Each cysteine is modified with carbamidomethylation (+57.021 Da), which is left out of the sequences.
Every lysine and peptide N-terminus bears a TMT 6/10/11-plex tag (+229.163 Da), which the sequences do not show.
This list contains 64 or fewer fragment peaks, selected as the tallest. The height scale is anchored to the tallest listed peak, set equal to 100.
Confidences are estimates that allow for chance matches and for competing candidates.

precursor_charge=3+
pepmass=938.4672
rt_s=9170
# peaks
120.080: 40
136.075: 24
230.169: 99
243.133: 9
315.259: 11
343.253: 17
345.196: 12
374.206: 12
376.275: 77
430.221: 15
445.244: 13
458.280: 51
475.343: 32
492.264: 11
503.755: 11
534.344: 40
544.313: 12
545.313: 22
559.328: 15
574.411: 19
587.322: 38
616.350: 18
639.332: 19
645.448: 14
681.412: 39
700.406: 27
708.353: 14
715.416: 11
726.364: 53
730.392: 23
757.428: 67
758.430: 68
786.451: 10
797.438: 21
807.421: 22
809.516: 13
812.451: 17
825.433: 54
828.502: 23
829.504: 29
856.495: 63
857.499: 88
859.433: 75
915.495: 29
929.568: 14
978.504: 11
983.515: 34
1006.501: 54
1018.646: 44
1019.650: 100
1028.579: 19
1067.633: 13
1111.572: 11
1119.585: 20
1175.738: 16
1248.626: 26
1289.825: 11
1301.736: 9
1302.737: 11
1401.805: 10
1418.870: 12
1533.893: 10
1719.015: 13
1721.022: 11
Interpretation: DISANEFLEFGSYQGNMFGTK
Est. probability: 99%
Alternative assignments: n/a
Elemental formula: C121[13C]8H191N27[15N]2O39S
Precursor error: +0.5 ppm
Bond coverage: 15 of 20
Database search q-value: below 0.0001
Organism: Felis catus
Observed mass: 2812.380 Da
Ions assigned:
y1	376.275
y3	534.344
y4	681.412
y5	812.451
y7	983.515
y7^2+	492.264
y8	1111.572
b1	345.196
b2	458.280
b3	545.313
b4	616.350
b5	730.392
b6	859.433
b7	1006.501
b8	1119.585
b9	1248.626
a7	978.504
Imm-F	120.080
Imm-Y	136.075
tag ion	230.169

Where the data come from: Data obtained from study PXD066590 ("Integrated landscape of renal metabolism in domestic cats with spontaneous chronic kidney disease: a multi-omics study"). The sample was prepared from Felis catus. Experimental condition: material: kidney cortex. The digesting enzyme was trypsin. The instrument in this experiment was Orbitrap Fusion Lumos.